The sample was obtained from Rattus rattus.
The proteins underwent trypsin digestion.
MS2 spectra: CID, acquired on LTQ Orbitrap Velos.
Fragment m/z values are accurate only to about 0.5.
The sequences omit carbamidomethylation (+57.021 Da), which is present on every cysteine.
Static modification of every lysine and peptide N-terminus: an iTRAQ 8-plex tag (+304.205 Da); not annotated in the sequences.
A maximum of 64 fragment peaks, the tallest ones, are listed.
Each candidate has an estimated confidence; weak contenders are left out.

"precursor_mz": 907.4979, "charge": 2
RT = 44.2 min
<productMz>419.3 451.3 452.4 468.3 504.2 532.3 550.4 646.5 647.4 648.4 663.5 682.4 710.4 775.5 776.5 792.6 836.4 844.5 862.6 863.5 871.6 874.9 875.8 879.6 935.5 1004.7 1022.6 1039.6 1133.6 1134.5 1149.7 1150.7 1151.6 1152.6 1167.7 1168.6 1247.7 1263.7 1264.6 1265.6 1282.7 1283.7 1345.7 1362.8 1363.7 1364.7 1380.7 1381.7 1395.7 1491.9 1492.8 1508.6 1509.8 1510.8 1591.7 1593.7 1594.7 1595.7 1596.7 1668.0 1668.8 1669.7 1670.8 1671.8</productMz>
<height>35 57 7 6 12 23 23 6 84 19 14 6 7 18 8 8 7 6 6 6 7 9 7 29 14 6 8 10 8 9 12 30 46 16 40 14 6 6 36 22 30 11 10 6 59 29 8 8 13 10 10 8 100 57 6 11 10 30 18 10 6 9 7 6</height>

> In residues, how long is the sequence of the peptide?
10 amino acid residues.

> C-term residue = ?
Lysine [K].

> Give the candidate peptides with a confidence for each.
NIDQCSEIVK, probability 99%

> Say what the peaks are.
b1 = 419.3, y1 = 451.3, y1 iso1 = 452.4, b2 = 532.3, y2 = 550.4, y3-17 = 646.5, b3 = 647.4, b3 iso1 = 648.4, y3 = 663.5, b4 = 775.5, b4 iso1 = 776.5, y4 = 792.6, y5-17 = 862.6, y5 = 879.6, b5 = 935.5, y6 = 1039.6, b7-18 = 1133.6, b7-17 = 1134.5, y7-18 = 1149.7, y7-17 = 1150.7, b7 = 1151.6, b7 iso1 = 1152.6, y7 = 1167.7, y7 iso1 = 1168.6, b8-17 = 1247.7, b8 = 1264.6, b8 iso1 = 1265.6, y8 = 1282.7, y8 iso1 = 1283.7, b9-18 = 1345.7, b9 = 1363.7, b9 iso1 = 1364.7, y9 = 1395.7